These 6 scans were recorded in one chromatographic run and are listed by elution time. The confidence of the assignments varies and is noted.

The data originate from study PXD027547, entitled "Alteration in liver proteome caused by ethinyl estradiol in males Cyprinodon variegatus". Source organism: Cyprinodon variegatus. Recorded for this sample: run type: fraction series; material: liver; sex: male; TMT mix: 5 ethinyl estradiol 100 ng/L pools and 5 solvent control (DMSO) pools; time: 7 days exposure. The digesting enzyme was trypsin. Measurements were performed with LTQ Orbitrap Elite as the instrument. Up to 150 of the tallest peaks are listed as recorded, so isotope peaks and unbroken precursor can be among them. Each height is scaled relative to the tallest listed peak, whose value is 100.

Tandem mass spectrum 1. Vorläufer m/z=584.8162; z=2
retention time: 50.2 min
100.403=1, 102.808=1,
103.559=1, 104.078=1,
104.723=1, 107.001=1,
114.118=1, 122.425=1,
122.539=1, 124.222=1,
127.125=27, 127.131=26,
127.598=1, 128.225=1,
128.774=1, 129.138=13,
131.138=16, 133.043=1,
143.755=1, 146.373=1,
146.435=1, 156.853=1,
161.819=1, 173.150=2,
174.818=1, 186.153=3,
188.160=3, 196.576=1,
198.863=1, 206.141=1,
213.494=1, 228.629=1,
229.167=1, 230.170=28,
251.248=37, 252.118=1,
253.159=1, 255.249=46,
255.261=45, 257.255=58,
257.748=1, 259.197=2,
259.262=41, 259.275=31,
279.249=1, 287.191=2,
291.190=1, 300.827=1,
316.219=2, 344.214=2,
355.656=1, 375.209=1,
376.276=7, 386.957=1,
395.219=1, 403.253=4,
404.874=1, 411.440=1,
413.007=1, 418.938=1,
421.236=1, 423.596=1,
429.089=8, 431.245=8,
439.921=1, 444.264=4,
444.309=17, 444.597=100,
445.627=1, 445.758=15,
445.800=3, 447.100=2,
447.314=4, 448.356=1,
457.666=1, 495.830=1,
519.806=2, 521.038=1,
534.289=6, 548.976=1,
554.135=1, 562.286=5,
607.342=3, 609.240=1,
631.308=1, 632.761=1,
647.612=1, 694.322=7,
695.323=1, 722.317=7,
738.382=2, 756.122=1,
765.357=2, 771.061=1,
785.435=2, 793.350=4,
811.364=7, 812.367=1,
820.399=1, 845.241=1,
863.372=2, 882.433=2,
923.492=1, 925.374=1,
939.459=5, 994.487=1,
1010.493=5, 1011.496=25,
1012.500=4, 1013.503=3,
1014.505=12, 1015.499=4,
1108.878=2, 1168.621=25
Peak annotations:
| m/z | ion |
|---|---|
| 230.17 | intact tag |
| 127.13 | reporter |
| 127.13 | reporter |
| 1168.62 | precursor |
| 131.14 | reporter |
| 129.14 | reporter |
| 431.25 | b3 |
| 722.32 | b5 |
| 694.32 | a5 |
| 376.28 | y1 |
| 534.29 | a4 |
| 562.29 | b4 |
| 793.35 | b6 |
| 447.31 | y2 |
| 403.25 | a3 |
| 607.34 | y3 |
| 344.21 | b2 |
| 287.19 | b1 |
| 316.22 | a2 |
| 738.38 | y4 |
| 882.43 | y6 |
| 765.36 | a6 |
| 259.20 | a1 |
| 133.04 | immonium C(cam) |
| 695.32 | a5 iso1 |
Leading candidate: (+229.16)-GGSMC(+57.02)AK(+229.16) (80%)
Neutral mass: 1167.618 Da

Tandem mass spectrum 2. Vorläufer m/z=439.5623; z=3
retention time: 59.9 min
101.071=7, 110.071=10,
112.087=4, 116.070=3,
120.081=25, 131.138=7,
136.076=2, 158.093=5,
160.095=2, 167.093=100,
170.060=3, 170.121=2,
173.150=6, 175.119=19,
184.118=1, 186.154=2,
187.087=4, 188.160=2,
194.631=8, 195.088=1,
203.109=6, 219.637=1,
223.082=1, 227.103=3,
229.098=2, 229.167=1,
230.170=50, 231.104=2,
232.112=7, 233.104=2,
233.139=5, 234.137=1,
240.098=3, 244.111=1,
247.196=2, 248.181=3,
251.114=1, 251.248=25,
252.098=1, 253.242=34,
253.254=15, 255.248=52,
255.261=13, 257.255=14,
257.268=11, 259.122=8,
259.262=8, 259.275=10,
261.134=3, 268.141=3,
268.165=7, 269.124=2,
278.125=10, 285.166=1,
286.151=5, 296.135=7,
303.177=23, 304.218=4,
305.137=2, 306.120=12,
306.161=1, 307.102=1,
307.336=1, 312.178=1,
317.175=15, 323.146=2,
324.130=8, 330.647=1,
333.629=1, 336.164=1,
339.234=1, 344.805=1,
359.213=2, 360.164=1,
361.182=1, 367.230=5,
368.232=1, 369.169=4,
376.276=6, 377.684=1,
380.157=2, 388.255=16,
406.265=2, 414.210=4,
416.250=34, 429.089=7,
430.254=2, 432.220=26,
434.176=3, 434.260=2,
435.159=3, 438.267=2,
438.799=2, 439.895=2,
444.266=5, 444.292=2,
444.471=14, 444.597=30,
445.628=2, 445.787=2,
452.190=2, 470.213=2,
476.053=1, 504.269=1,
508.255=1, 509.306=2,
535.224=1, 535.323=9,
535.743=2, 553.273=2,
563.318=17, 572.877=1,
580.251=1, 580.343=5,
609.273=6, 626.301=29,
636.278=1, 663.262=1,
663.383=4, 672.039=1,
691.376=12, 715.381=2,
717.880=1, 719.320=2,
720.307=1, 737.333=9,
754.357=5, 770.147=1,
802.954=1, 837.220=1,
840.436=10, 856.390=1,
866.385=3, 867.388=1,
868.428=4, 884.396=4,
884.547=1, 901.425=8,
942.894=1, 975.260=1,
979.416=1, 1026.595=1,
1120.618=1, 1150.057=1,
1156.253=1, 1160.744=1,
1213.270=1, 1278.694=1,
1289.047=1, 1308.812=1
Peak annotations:
| m/z | ion |
|---|---|
| 230.17 | intact tag |
| 416.25 | b1 |
| 626.30 | y4 |
| 432.22 | y3 |
| 120.08 | immonium F |
| 303.18 | y2 |
| 175.12 | y1 |
| 563.32 | b2 |
| 388.26 | a1 |
| 691.38 | b3 |
| 110.07 | immonium H |
| 737.33 | y5-NH3 |
| 535.32 | a2 |
| 901.43 | y6 |
| 101.07 | immonium Q |
| 131.14 | reporter |
| 609.27 | y4-NH3 |
| 754.36 | y5 |
| 286.15 | y2-NH3 |
| 158.09 | y1-NH3 |
| 884.40 | y6-NH3 |
| 663.38 | a3 |
| 369.17 | y5-NH3 2+ |
| 414.21 | y3-H2O |
| 868.43 | b4-NH3 |
| 112.09 | immonium R-NH3 |
| 434.18 | internal-QH(+57.02)E-H2O |
| 452.19 | internal-QH(+57.02)E |
| 470.21 | internal-FQH(+57.02) |
| 305.14 | y4-NH3 2+ |
| 285.17 | y2-H2O |
| 580.25 | internal-QH(+57.02)EQ |
| 377.68 | y5 2+ |
Leading candidate: (+229.16)-WFQH(+57.02)EQR (75%)
Neutral mass: 1315.665 Da

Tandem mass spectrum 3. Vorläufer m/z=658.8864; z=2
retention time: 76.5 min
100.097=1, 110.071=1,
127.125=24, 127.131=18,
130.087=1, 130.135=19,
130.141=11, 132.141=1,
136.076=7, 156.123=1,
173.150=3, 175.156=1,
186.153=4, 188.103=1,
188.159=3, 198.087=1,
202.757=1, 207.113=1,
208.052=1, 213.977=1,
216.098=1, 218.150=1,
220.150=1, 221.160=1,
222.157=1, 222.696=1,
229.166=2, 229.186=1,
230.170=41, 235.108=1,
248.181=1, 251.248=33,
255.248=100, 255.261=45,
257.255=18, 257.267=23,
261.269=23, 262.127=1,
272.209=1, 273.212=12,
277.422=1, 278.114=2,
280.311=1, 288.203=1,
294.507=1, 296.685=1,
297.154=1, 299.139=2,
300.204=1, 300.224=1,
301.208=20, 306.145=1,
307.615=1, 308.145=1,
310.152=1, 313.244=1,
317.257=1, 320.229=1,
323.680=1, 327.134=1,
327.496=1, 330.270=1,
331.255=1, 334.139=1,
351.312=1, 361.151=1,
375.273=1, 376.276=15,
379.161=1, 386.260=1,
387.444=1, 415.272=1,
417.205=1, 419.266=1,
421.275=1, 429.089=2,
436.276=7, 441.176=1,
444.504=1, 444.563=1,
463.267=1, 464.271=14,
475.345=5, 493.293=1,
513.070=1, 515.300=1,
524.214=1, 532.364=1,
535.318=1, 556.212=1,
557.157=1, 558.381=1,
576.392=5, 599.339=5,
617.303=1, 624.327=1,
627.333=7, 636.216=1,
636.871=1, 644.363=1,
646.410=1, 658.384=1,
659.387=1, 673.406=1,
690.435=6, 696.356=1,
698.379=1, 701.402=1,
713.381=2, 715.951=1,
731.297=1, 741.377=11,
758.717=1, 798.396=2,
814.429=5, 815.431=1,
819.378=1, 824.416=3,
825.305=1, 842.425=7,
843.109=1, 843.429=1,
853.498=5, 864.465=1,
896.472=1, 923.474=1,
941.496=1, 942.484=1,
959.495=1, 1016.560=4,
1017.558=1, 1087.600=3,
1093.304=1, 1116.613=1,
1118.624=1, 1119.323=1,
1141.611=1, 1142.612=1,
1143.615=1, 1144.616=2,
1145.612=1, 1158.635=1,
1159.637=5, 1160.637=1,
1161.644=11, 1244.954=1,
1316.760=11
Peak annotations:
| m/z | ion |
|---|---|
| 230.17 | intact tag |
| 127.13 | reporter |
| 301.21 | b1 |
| 130.14 | reporter |
| 127.13 | reporter |
| 376.28 | y1 |
| 464.27 | b2 |
| 273.21 | a1 |
| 130.14 | reporter |
| 741.38 | b4 |
| 1316.76 | precursor |
| 436.28 | a2 |
| 136.08 | immonium Y |
| 627.33 | b3 |
| 842.43 | b5 |
| 690.44 | y4 |
| 475.35 | y2 |
| 814.43 | a5 |
| 599.34 | a3 |
| 853.50 | y5 |
| 576.39 | y3 |
| 1016.56 | y6 |
| 824.42 | b5-H2O |
| 713.38 | a4 |
| 941.50 | b6 |
| 361.15 | internal-YNT-H2O |
| 441.18 | internal-YYN |
| 673.41 | y4-NH3 |
| 923.47 | b6-H2O |
| 379.16 | internal-YNT |
| 558.38 | y3-H2O |
| 815.43 | a5 iso1 |
| 1017.56 | y6 iso1 |
| 843.43 | b5 iso1 |
Leading candidate: (+229.16)-AYYNTVK(+229.16) (99%)
Modifications: a TMT 6/10/11-plex tag on the N-terminus and a TMT 6/10/11-plex tag on K7; Molecular formula: C56[13C]8H99N11[15N]2O16; Precursor error: +3.1 ppm; Bond coverage: 6 of 6; Neutral mass: 1315.758 Da; Specificity: one end was not made by the enzyme; Order taken from the database: none

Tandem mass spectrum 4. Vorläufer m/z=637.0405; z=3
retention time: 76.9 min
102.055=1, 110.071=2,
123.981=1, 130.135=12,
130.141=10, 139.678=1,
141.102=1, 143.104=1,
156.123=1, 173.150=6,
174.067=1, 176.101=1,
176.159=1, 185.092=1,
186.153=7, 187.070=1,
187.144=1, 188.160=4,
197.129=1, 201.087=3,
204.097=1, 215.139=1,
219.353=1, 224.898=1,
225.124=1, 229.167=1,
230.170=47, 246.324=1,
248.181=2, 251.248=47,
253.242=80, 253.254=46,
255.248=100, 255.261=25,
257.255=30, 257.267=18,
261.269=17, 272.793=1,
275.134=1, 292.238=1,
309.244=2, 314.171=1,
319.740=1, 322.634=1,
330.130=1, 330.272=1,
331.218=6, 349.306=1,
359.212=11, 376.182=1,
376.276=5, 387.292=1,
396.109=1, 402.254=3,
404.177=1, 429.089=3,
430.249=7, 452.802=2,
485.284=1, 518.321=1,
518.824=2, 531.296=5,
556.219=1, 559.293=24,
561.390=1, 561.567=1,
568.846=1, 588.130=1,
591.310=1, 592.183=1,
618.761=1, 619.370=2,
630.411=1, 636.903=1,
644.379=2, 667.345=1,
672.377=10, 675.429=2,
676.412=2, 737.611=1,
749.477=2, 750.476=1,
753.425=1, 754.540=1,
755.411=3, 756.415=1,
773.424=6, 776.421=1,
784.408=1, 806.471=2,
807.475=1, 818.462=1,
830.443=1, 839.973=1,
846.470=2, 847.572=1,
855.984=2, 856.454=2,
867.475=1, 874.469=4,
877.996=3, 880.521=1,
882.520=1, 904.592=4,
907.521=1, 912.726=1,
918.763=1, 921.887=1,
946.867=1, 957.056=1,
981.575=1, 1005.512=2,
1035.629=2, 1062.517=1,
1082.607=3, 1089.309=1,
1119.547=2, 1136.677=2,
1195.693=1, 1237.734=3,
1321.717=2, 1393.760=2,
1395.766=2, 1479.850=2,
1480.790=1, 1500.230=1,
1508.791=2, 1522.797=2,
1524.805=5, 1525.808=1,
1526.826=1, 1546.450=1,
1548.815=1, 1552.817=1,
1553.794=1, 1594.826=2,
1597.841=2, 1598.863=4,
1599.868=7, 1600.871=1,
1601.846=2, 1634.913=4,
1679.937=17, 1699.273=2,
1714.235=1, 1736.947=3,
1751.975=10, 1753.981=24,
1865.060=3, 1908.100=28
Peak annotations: -
Leading candidate: not identified
Neutral mass: 1908.100 Da

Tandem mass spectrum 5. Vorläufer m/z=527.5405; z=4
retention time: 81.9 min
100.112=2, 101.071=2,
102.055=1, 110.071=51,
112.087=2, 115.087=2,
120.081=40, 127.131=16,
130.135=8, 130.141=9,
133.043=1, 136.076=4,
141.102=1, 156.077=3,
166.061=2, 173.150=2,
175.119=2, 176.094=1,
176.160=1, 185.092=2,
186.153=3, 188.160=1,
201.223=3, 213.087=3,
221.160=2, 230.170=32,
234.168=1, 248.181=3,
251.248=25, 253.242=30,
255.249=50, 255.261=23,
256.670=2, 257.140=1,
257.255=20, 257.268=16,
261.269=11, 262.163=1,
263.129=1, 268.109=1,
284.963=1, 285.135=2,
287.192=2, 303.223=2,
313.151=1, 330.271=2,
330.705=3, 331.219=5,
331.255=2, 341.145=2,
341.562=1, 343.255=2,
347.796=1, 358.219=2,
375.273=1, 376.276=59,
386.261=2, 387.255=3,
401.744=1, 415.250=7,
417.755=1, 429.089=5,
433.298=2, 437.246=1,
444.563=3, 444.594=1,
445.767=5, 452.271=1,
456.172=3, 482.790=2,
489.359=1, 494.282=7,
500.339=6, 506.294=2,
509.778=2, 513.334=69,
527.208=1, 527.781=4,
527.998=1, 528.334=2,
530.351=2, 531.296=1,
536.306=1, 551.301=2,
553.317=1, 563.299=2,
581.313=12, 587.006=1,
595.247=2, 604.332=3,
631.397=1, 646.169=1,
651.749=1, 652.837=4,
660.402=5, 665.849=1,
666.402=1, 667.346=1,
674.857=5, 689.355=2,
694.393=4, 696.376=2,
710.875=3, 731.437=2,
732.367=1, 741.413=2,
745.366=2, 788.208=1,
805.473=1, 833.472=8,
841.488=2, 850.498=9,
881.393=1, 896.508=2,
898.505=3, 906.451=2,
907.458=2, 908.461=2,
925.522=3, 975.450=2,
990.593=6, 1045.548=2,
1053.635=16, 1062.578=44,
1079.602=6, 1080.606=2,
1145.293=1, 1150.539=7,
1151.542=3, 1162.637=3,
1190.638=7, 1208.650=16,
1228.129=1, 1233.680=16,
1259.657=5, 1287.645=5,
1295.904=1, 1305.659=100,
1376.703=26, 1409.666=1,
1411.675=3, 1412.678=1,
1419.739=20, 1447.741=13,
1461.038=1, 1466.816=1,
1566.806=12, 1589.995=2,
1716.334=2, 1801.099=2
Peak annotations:
| m/z | ion |
|---|---|
| 1305.66 | b9 |
| 513.33 | y2 |
| 376.28 | y1 |
| 110.07 | immonium H |
| 1062.58 | b7 |
| 120.08 | immonium F |
| 230.17 | intact tag |
| 1376.70 | b10 |
| 1419.74 | a11 |
| 127.13 | reporter |
| 1447.74 | b11 |
| 581.31 | b3 |
| 850.50 | b5 |
| 130.14 | reporter |
| 833.47 | b5-NH3 |
| 130.14 | reporter |
| 494.28 | b2 |
| 1190.64 | b8 |
| 1287.65 | b9-H2O |
| 331.22 | b1 |
| 660.40 | y3 |
| 136.08 | immonium Y |
| 694.39 | b4 |
| 213.09 | internal-PD |
| 1162.64 | a8 |
| 456.17 | internal-PDQN(+0.98) |
| 330.71 | y3 2+ |
| 285.14 | internal-FH |
| 112.09 | immonium R-NH3 |
| 341.15 | internal-PDQ |
| 731.44 | y4 |
| 101.07 | immonium Q |
| 303.22 | a1 |
| 563.30 | b3-H2O |
| 185.09 | internal-PD-CO |
| 401.74 | y5 2+ |
| 257.14 | internal-FH-CO |
| 553.32 | a3 |
| 666.40 | a4 |
| 527.21 | internal-PDQN(+0.98)A |
Leading candidate: (+229.16)-TYSIRPDQN(+0.98)AAFHK(+229.16) (98%)
Modifications: a TMT 6/10/11-plex tag on the N-terminus, deamidation on N9 and a TMT 6/10/11-plex tag on K14; Molecular formula: C89[13C]8H149N23[15N]2O27; Precursor error: +3.1 ppm; Bond coverage: 12 of 13; Neutral mass: 2106.133 Da; Order taken from the database: P6-D7

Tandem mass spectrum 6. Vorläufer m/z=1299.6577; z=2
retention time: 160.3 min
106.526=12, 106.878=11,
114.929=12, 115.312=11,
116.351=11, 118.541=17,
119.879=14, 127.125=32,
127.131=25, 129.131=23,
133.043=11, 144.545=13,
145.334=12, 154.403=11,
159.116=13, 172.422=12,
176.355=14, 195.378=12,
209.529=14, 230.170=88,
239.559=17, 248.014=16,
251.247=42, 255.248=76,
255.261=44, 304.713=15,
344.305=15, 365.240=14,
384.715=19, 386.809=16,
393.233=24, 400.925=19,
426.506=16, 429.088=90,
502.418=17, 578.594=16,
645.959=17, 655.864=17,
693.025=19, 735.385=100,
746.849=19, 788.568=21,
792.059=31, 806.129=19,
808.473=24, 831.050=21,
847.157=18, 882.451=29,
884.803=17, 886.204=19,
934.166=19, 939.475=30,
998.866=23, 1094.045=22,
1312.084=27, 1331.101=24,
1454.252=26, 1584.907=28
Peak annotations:
| m/z | ion |
|---|---|
| 735.39 | b4 |
| 230.17 | intact tag |
| 127.13 | reporter |
| 939.48 | b6 |
| 882.45 | b5 |
| 127.13 | reporter |
| 808.47 | y5 |
| 393.23 | b1 |
| 129.13 | reporter |
| 365.24 | a1 |
| 133.04 | immonium C(cam) |
Leading candidate: (+229.16)-YVQDFGIVDESC(+57.02)FPYTAK(+229.16) with an M+1 precursor (70%)
Neutral mass: 2597.301 Da (M+1 peak)